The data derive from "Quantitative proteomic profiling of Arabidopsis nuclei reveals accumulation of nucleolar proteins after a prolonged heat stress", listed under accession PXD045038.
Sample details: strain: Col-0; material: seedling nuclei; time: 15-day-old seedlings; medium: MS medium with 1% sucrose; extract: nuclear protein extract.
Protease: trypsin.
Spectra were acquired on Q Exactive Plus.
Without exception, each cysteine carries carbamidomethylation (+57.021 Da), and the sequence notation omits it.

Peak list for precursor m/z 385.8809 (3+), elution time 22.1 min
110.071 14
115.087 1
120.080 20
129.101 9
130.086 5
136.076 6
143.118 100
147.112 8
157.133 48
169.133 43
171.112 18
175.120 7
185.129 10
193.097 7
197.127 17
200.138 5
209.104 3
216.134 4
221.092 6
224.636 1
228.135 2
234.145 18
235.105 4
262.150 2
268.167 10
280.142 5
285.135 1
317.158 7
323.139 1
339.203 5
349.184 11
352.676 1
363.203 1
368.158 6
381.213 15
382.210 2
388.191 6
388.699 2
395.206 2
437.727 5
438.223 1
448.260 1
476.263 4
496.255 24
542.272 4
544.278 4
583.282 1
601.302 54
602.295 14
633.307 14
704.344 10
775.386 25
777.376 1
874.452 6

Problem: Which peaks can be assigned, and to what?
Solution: y1 +R (175.120); y2 +S (262.150); y3 +S (349.184); y4 +F (496.255); y5 +H (633.307); y5++ (317.158); y6 +A (704.344); y6++ (352.676); y7 +A (775.386); y7++ (388.191); y8 +V (874.452); y8++ (437.727); b2 +AL (185.129); a2 (157.133); internal-PVA (268.167); internal-AAH (280.142); internal-PVAA (339.203); internal-PVAAH (476.263); imm H (110.071); imm F (120.080)

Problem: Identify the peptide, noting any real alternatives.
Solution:
1) ALPVAAHFSSR, probability 0.99